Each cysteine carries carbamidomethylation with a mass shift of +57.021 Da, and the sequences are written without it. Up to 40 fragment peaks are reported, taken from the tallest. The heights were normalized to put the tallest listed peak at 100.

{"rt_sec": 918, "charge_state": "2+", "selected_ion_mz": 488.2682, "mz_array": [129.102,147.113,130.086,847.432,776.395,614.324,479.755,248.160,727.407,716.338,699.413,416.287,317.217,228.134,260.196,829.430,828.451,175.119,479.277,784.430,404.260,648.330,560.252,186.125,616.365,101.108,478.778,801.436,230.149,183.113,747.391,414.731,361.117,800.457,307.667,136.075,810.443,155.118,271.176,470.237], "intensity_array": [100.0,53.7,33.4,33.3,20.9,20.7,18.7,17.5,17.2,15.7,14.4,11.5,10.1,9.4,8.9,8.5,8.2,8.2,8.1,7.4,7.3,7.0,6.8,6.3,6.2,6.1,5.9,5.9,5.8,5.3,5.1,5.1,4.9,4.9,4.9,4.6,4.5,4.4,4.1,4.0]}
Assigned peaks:
101.11 a1
129.10 y1-H2O
130.09 y1-NH3
147.11 y1
183.11 b2-NH3
260.20 y2
317.22 y3
361.12 internal CAE
416.29 y4
479.76 p-NH3++
560.25 b5
616.37 y6
716.34 b7
776.40 y7
829.43 b8
847.43 y8
Proposed peptide: KACAEVGIK, 99%
Modified residues: only the fixed ones | Error: -0.1 ppm | Share of listed intensity explained: 64% | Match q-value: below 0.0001 | Protein's organism: Marchantia polymorpha | Precursor neutral mass: 974.522 Da | Residues the ladder does not order: A4-E5

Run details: organism=Marchantia polymorpha. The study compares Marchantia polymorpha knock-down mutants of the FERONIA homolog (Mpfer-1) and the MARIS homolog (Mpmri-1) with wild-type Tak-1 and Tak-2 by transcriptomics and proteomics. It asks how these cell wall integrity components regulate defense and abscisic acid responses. Sample details: run type: fraction series; material: thallus with rhizoids; pooled conditions: Tak-1, Tak-2, Mpfer-1, Mpmri-1; extract: strong cation exchange fractionation; fraction: SCX fraction 8. The digest was prepared with trypsin. Mass spectrometer Q Exactive Plus, fragmentation HCD.